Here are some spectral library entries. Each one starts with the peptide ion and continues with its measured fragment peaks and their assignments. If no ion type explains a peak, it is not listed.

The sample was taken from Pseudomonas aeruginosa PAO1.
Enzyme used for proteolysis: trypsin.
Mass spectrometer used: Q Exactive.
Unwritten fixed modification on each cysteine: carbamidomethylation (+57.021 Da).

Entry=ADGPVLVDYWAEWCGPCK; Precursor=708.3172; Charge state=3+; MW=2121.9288
> 155.08 7 "internal GP"
> 159.08 5 "a2"
> 159.09 100 "immonium W"
> 169.13 8 "internal PV-CO"
> 173.09 20 "internal AE-CO"
> 187.07 4 "b2"
> 197.13 5 "internal PV"
> 201.09 7 "internal AE"
> 254.15 6 "internal GPV"
> 258.09 7 "internal PC"
> 307.14 4 "y2"
> 315.11 6 "internal CGP"
> 404.20 23 "y3"
> 461.22 52 "y4"
> 553.30 6 "b6"
> 621.25 44 "y5"
> 807.33 32 "y6"
> 930.47 7 "b9"
> 936.36 27 "y7"
> 1007.40 30 "y8"
> 1193.48 7 "y9"
> 1471.58 6 "y11"
Chance of being right: 0.98

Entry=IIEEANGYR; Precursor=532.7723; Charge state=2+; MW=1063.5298
> 158.09 24 "y1-NH3"
> 173.09 19 "internal EA-CO"
> 175.12 61 "y1"
> 183.08 14 "internal EA-H2O"
> 186.09 11 "internal AN"
> 199.18 70 "a2"
> 201.09 10 "internal EA"
> 215.14 11 "internal IE-CO"
> 227.17 16 "b2"
> 243.11 5 "internal ANG"
> 243.13 5 "internal IE"
> 395.20 4 "y3"
> 492.22 3 "y4-NH3"
> 509.24 5 "y4"
> 580.28 25 "y5"
> 709.32 29 "y6"
> 820.36 11 "y7-H2O"
> 821.35 9 "y7-NH3"
> 838.37 100 "y7"
> 951.45 17 "y8"
Chance of being right: 0.99